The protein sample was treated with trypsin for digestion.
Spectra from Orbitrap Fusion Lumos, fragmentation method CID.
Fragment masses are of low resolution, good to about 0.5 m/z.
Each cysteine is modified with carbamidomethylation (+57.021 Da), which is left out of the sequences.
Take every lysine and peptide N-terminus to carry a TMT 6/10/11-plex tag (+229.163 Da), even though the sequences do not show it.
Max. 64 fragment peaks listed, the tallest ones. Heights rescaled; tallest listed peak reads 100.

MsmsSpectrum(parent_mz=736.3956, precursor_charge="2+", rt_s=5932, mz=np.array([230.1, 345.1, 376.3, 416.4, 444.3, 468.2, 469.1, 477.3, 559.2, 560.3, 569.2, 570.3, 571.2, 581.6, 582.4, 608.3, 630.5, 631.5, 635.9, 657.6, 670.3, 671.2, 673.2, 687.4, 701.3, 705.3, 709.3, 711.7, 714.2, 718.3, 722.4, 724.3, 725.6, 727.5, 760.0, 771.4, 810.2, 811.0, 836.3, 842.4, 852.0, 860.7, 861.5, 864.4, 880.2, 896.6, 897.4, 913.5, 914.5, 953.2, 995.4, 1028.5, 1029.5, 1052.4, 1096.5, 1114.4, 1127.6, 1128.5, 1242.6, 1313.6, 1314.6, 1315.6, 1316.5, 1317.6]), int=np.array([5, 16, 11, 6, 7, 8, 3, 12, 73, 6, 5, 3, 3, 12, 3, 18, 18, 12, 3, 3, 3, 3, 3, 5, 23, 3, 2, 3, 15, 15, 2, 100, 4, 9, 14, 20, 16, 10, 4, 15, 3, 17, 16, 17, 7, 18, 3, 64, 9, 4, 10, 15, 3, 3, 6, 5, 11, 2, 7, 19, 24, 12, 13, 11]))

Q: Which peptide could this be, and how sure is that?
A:
1) DVDAAYMTK | high, 99%

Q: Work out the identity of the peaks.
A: 559.2 = b3 | 913.5 = y6 | 701.3 = b5 | 771.4 = y4 | 608.3 = y3 | 864.4 = b6 | 345.1 = b1 | 842.4 = y5 | 1028.5 = y7 | 477.3 = y2 | 376.3 = y1 | 1127.6 = y8 | 995.4 = b7 | 914.5 = y6 isotope | 727.5 = precursor-H2O++ | 444.3 = b2 | 560.3 = b3 isotope | 416.4 = a2 | 1096.5 = b8 | 836.3 = a6 | 673.2 = a5 | 1029.5 = y7 isotope | 1128.5 = y8 isotope